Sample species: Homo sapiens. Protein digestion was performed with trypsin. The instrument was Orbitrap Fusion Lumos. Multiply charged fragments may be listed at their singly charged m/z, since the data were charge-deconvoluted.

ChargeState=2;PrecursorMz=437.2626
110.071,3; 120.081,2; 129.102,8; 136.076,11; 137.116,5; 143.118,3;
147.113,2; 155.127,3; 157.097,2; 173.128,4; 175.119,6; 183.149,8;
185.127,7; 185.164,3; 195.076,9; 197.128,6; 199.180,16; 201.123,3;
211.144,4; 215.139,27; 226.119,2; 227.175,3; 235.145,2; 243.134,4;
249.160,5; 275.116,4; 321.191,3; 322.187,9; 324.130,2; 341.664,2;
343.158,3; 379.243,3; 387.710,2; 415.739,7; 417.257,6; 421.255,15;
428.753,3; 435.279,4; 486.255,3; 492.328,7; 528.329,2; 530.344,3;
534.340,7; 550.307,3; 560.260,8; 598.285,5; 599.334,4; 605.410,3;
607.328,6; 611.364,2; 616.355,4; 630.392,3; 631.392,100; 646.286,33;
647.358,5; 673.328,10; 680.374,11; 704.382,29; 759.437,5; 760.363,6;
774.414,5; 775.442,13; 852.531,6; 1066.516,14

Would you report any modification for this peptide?
Yep: a heavy SILAC label on R7.

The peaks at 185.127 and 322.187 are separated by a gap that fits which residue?
A difference of 137.060 is observed; it matches histidine (H), residue mass 137.059.

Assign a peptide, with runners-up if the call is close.
EIPIVHR[Label:13C(6)15N(4)]
Confidence: 95%
Close rivals: none

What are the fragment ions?
y5 (631.392) | a2 (215.139) | y3 (421.255) | y2 (322.187) | y4 (534.340) | y1 (185.127) | b2 (243.134) | immonium H (110.071) | prec-NH3(2+) (428.753)

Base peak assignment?
m/z 631.392 corresponds to y5, i.e. the last 5 residues (PIVHR), charge 1+.

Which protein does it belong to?
Signal peptidase complex catalytic subunit SEC11A (SEC11A, P67812), residues 91 to 97.